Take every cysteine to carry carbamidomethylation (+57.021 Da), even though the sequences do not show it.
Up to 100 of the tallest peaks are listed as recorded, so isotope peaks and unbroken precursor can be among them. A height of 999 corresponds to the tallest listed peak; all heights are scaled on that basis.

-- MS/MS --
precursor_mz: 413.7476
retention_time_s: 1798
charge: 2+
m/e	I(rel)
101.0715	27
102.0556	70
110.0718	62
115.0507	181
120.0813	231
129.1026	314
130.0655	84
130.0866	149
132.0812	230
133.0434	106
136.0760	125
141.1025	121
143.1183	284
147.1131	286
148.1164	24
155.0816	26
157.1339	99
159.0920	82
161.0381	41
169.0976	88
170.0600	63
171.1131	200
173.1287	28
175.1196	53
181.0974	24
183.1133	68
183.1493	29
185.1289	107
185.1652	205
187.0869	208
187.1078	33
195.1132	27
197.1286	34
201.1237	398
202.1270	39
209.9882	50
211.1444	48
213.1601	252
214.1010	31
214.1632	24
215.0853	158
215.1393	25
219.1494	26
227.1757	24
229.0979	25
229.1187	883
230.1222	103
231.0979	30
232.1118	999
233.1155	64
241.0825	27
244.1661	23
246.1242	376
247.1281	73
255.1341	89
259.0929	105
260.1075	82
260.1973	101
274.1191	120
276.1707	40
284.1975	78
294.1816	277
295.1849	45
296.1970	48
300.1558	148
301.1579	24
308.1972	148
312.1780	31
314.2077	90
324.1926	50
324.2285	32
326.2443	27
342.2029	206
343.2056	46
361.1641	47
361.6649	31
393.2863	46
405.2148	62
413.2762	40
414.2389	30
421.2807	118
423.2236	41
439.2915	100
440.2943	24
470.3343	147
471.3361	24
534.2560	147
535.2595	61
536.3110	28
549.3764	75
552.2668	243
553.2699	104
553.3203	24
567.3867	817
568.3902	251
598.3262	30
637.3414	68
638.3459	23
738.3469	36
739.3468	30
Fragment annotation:
* 147.1131 = y1
* 260.1973 = y2
* 470.3343 = y4
* 567.3867 = y5
* 284.1975 = y5^2
* 260.1075 = b2
* 129.1026 = y1-H2O
* 130.0866 = y1-NH3
* 133.0434 = a1
* 232.1118 = a2
* 308.1972 = internal PIP
* 324.2285 = internal IPI
* 421.2807 = internal PIPI
* 148.1164 = y1 13C
* 233.1155 = a2 13C
* 471.3361 = y4 13C
* 568.3902 = y5 13C
Rank 1: CVPIPIK
Match probability: 65%
Measured neutral mass: 825.481 Da

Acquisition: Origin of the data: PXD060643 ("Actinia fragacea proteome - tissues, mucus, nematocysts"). Sample organism: Actinia fragacea. Sample conditions: extract: SDT buffer protein extract, trypsin digest. Digested with trypsin. Instrument used: Q Exactive HF. Fragmentation used: HCD.